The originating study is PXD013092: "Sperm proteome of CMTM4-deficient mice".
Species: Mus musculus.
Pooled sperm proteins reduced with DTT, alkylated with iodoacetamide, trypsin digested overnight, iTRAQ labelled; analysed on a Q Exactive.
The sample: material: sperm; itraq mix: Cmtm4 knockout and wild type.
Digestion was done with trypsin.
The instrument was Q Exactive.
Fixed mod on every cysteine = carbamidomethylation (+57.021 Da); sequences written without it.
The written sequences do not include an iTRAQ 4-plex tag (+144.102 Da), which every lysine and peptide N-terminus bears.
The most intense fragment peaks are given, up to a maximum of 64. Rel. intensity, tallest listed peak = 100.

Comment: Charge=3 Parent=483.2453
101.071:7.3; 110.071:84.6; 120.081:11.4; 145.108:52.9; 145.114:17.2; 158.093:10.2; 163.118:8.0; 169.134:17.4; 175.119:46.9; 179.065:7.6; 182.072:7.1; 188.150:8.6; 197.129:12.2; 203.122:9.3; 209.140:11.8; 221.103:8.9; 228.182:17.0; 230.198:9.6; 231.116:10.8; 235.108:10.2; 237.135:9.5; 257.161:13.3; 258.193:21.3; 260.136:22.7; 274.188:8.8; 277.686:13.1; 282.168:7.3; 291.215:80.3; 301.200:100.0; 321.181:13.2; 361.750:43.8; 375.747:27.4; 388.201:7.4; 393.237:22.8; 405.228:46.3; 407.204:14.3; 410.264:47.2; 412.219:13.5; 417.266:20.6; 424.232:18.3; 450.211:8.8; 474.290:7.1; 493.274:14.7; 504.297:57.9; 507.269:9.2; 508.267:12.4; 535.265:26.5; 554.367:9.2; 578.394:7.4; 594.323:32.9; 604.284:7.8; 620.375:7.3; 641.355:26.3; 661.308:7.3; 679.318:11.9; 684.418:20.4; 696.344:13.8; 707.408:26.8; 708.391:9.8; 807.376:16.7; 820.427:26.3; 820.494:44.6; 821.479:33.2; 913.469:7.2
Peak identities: 101.071 (Q immonium) | 110.071 (H immonium) | 120.081 (F immonium) | 145.108 (whole tag) | 158.093 (y1-NH3) | 175.119 (y1) | 257.161 (y2-NH3) | 260.136 (b1) | 274.188 (y2) | 321.181 (y5++) | 388.201 (y3-NH3) | 405.228 (y3) | 407.204 (b2) | 504.297 (y4) | 507.269 (a3) | 535.265 (b3) | 604.284 (b4-H2O) | 641.355 (y5) | 661.308 (b5-H2O) | 679.318 (b5) | 807.376 (b6) | 913.469 (y8)
Rank 1: DFQSGQHVMVR, 0.99
Mods: only the fixed ones
Chemical formula: C59[13C]3H98N19[15N]O18S
Monoisotopic mass: 1446.7160 Da
Mass error: -1.3 ppm
Intensity explained: 37%
Backbone bonds with an ion: 9 of 10
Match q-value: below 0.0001
Source protein: Vesicle-fusing ATPase (Nsf, P46460)
Location: 28-38
Observed mass: 1446.714 Da
Residues the ladder does not order: S4-G5